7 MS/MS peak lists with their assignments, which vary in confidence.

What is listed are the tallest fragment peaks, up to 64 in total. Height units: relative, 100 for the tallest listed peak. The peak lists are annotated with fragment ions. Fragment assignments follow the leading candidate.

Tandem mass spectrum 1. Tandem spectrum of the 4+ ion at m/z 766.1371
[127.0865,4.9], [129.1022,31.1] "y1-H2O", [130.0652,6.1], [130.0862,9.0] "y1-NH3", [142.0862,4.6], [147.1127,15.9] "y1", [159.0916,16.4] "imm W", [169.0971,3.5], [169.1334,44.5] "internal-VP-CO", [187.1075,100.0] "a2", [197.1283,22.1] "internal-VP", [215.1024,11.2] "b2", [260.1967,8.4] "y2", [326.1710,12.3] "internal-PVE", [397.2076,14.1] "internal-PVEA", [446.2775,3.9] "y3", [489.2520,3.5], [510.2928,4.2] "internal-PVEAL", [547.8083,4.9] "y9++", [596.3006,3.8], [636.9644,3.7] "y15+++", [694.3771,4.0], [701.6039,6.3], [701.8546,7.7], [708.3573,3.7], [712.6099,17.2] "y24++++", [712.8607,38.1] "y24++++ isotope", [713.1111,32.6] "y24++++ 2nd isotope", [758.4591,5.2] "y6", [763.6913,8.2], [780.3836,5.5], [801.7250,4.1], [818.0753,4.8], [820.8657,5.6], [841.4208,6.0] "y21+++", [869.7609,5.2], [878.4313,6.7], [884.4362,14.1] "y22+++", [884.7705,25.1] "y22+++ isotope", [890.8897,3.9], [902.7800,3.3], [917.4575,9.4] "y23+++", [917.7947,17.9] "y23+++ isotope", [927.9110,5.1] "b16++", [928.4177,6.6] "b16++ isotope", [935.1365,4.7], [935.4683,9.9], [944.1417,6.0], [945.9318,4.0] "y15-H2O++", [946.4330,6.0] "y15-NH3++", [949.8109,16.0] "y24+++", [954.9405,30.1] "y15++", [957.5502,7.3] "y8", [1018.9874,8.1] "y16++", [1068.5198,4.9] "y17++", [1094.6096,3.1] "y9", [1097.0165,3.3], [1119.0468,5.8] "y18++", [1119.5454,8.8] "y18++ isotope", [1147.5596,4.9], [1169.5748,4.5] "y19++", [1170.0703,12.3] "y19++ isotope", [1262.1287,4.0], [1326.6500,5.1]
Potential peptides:
* DVPVEALTTVKPYC[Carbamidomethyl]NEIHAQAQLWLK with a potassium ion in place of a proton (+37.956 Da) (unlocalised), probability 90%
Neutral mass: 3060.519 Da

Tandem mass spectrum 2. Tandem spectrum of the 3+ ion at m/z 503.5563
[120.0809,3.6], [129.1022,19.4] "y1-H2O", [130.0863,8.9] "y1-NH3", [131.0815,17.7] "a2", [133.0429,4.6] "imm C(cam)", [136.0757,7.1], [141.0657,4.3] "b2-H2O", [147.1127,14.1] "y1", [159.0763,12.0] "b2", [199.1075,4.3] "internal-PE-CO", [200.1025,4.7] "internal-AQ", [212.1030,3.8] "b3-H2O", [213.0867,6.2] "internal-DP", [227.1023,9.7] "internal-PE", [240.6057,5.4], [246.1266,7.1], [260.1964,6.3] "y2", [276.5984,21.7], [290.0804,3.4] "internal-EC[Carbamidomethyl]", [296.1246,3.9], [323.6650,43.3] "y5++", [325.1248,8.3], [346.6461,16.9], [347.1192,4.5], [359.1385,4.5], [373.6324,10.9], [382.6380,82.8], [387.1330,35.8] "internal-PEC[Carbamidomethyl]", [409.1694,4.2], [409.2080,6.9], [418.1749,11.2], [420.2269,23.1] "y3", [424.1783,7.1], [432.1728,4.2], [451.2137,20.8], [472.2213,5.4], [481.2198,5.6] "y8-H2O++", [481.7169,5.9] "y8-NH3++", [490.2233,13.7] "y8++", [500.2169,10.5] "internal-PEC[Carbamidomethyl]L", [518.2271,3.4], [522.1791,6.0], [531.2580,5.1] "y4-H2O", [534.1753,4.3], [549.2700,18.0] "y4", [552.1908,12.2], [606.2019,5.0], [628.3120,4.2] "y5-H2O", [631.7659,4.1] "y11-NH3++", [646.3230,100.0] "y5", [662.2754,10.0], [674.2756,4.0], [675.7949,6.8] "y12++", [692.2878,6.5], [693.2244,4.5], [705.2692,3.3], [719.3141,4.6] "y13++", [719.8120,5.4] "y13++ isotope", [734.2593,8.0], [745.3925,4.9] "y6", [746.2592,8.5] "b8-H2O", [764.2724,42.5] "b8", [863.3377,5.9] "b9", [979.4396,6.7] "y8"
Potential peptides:
* ASAQGDPDVPEC[Carbamidomethyl]LK and a sodium ion in place of a proton (+21.982 Da), position not fixed by the fragments, probability 90%
Neutral mass: 1507.647 Da

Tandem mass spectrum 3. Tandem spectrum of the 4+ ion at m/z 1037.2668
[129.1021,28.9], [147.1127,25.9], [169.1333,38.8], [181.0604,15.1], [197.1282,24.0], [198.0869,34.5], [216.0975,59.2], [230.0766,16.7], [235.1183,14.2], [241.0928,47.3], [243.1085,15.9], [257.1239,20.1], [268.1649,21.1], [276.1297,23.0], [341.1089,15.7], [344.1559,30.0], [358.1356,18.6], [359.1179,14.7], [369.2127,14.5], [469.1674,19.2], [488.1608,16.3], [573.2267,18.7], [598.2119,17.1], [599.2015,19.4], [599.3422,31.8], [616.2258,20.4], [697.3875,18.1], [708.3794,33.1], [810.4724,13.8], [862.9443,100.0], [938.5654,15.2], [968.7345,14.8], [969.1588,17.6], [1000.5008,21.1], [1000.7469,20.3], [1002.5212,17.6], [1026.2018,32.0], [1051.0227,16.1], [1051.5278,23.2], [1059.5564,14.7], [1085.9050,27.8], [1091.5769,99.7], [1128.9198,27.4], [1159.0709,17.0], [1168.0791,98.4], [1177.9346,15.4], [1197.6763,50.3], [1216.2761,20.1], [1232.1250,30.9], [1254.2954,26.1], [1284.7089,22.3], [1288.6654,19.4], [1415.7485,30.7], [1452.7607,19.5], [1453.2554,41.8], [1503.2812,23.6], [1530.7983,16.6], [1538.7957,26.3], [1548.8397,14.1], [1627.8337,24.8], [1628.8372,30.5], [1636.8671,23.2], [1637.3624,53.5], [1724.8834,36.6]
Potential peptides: not identified
Neutral mass: 4145.038 Da

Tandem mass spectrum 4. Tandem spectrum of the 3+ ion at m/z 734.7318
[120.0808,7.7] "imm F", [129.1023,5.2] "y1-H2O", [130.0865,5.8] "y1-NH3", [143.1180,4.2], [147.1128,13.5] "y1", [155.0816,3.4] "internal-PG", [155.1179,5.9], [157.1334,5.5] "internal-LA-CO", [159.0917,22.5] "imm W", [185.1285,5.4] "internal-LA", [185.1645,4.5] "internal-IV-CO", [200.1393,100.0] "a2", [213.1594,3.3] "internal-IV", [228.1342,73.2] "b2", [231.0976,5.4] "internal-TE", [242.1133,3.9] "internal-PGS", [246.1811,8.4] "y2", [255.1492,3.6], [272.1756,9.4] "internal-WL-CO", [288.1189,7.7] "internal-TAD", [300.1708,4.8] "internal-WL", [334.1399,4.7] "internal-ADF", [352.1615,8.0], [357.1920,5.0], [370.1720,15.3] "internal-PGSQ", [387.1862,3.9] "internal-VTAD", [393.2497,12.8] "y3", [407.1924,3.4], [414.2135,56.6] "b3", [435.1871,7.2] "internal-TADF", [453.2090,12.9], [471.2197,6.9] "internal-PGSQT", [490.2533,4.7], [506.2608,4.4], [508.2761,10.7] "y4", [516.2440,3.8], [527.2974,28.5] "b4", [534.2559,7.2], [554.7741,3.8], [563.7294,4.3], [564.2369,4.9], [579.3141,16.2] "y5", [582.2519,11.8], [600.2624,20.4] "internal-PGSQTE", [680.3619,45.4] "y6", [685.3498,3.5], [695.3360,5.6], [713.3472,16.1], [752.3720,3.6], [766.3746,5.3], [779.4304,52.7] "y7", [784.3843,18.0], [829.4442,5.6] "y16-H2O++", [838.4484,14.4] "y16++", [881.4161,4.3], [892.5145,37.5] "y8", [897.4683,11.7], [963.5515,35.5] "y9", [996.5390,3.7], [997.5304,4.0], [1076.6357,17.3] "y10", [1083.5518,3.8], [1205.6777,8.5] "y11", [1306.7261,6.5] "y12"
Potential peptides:
* [Carbamidomethyl]-AVWLPGSQTELAIVTADFVK, probability 70%
* something unlisted, probability 30%
Neutral mass: 2201.174 Da

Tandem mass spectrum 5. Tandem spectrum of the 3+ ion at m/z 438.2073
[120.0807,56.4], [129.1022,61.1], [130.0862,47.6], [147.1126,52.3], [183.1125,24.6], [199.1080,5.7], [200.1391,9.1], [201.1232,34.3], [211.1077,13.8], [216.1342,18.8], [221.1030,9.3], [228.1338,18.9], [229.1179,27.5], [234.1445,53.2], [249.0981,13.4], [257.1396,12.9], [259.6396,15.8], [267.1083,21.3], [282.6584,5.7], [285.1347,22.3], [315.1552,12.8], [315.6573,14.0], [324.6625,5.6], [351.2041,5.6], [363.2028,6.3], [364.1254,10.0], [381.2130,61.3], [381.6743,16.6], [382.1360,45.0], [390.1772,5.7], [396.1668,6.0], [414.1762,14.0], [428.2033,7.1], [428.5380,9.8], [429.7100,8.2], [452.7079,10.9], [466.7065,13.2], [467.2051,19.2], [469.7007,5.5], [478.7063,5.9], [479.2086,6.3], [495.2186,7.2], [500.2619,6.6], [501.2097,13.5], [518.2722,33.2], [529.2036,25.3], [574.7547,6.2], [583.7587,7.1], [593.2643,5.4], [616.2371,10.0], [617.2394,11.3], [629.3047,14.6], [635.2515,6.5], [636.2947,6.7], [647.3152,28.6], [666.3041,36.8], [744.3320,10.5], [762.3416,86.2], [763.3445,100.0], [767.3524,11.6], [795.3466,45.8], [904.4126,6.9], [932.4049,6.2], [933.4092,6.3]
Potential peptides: unidentified
Neutral mass: 1311.600 Da

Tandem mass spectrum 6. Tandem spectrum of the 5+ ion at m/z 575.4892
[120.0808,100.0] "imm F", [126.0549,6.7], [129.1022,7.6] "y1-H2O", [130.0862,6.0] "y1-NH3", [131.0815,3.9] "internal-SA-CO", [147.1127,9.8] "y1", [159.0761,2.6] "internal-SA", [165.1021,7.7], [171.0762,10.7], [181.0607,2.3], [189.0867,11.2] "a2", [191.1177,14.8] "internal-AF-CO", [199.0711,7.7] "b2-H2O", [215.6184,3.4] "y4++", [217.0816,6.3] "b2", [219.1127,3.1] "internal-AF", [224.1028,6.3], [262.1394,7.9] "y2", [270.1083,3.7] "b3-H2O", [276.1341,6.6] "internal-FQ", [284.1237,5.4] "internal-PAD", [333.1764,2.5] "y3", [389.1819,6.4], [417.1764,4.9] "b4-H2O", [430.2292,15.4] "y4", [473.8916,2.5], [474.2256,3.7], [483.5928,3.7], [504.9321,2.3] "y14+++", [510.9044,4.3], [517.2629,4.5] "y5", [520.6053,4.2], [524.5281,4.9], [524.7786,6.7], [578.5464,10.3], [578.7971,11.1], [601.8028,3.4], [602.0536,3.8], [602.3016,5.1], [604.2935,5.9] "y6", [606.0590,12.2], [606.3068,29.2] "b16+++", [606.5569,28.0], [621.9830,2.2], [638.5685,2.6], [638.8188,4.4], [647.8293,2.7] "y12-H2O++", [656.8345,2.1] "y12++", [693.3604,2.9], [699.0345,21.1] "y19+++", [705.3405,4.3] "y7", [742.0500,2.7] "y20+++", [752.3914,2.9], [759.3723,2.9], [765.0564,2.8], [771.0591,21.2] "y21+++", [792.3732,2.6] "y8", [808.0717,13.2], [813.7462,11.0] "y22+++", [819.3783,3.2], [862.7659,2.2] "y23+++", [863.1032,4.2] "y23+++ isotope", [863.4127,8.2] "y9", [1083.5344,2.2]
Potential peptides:
* ESAFQSEPRISESLVRH[Carbamidomethyl]ASTSSPADK, probability 60%
* something unlisted, probability 40%
Neutral mass: 2872.410 Da

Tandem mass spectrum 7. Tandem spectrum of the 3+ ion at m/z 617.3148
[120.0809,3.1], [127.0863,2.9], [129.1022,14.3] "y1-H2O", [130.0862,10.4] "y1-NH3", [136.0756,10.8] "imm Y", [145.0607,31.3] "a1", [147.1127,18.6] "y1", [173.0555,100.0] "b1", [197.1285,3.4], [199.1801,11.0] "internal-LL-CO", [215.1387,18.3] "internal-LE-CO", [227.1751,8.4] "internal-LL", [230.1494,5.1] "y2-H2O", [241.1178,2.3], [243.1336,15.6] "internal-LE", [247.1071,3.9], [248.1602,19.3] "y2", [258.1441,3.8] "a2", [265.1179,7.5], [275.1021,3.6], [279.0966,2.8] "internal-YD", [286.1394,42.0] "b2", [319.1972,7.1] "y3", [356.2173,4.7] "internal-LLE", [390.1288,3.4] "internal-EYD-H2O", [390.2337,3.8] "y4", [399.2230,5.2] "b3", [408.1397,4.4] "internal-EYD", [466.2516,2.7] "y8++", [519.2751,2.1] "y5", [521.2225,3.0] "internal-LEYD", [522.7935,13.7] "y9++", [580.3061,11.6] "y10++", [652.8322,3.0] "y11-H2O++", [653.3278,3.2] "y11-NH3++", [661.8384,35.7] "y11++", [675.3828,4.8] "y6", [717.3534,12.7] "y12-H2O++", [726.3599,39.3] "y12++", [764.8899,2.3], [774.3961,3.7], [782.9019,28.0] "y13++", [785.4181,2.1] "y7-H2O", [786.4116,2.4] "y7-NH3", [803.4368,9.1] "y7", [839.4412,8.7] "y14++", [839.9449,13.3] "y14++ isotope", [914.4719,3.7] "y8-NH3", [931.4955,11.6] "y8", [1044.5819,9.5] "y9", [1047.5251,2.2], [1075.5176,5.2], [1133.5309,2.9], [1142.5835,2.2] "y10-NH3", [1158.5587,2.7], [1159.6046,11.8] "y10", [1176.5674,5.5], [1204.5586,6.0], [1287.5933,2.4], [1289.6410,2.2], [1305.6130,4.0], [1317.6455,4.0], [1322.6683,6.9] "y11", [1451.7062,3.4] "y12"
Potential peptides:
* [Carbamyl]-ELLEYDLQQREAATK, probability 90%
Elemental formula: C79H128N22O29
Calculated monoisotopic mass: 1848.9218 Da
Mass error: +0.4 ppm
Neutral mass: 1848.923 Da
Residues the ladder does not order: none

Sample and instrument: Peptides were produced with trypsin as the protease. Acquisition details: instrument Orbitrap Exploris 480, fragmentation HCD.